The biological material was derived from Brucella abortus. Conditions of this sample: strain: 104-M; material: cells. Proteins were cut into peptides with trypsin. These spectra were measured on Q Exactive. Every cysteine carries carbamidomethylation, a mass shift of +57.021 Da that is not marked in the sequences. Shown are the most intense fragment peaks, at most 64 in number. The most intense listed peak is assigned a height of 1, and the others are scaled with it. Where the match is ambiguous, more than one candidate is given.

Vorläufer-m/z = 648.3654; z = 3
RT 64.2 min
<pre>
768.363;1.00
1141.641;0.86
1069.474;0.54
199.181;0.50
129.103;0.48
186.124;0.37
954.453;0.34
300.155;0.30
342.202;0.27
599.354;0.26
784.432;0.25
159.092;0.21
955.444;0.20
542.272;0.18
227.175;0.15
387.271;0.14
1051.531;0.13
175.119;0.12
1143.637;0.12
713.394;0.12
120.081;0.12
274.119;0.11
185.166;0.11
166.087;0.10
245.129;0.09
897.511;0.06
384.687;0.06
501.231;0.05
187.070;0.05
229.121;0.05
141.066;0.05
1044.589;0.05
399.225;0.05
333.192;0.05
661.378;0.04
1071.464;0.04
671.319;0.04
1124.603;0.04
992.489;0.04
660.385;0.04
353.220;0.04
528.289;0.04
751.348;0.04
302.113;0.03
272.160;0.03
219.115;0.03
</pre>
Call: ADLVAFGKPFIANPDLVR
Confidence in the match: high, 99%
Competing matches: nothing close
Mods: none; Elemental formula: C91H143N23O24; Neutral mass: 1942.074 Da; Stretches of unproven order: A1-D2, A5-K8, P14-D15, L16-V17
Peak identities:
<pre>
768.363;1.00 = unassigned
1141.641;0.86 = y_10+
1069.474;0.54 = unassigned
199.181;0.50 = unassigned
129.103;0.48 = unassigned
186.124;0.37 = unassigned
954.453;0.34 = unassigned
300.155;0.30 = b_3+
342.202;0.27 = unassigned
599.354;0.26 = y_5+
784.432;0.25 = y_7+
159.092;0.21 = unassigned
955.444;0.20 = unassigned
542.272;0.18 = unassigned
227.175;0.15 = unassigned
387.271;0.14 = y_3+
1051.531;0.13 = unassigned
175.119;0.12 = y_1+
1143.637;0.12 = unassigned
713.394;0.12 = y_6+
120.081;0.12 = F immonium
274.119;0.11 = unassigned
185.166;0.11 = unassigned
166.087;0.10 = unassigned
245.129;0.09 = unassigned
897.511;0.06 = y_8+
384.687;0.06 = unassigned
501.231;0.05 = unassigned
187.070;0.05 = b_2+
229.121;0.05 = unassigned
141.066;0.05 = unassigned
1044.589;0.05 = y_9+
399.225;0.05 = b_4+
333.192;0.05 = int. FGK
661.378;0.04 = unassigned
1071.464;0.04 = unassigned
671.319;0.04 = unassigned
1124.603;0.04 = y_10-NH3+
992.489;0.04 = unassigned
660.385;0.04 = unassigned
353.220;0.04 = unassigned
528.289;0.04 = unassigned
751.348;0.04 = unassigned
302.113;0.03 = unassigned
272.160;0.03 = a_3+
219.115;0.03 = unassigned
</pre>
Probably mixed in: LIDWPEGFYR (2+), giving b_2+ 227.175; b_3+ 342.202; y_4+ 542.272; y_5+ 671.319; y_6+ 768.363; y_7+ 954.453; y_8+ 1069.474